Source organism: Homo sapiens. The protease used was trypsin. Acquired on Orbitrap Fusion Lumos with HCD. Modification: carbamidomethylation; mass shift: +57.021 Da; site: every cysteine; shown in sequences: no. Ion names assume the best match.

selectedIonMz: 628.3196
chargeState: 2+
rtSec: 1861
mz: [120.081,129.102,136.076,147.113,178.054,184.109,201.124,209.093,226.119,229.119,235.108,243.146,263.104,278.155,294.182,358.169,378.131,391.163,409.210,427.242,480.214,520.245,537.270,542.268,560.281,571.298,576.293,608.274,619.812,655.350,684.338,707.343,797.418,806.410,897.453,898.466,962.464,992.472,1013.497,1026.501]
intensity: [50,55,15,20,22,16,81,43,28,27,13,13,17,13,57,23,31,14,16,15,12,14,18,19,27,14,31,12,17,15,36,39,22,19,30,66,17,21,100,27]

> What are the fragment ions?
147.11 y(1) +K; 294.18 y(2) +F; 409.21 y(3) +D; 537.27 y(4) +Q; 684.34 y(5) +F; 797.42 y(6) +L; 898.47 y(7) +T; 1013.50 y(8) +D; 571.30 y(9)(2+) +K; 243.15 b(2) +NK; 358.17 b(3) +D; 962.46 b(8); 129.10 y(1)-18; 520.25 y(4)-17; 226.12 b(2)-17; 619.81 precursor-17(2+); 235.11 int. DF-28; 263.10 int. DF; 391.16 int. FQD; 120.08 immonium F

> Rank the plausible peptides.
NKDTLFQDFK [0.99]

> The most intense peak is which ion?
m/z 1013.497, ion y(8), the last 8 residues (DTLFQDFK), charge 1+.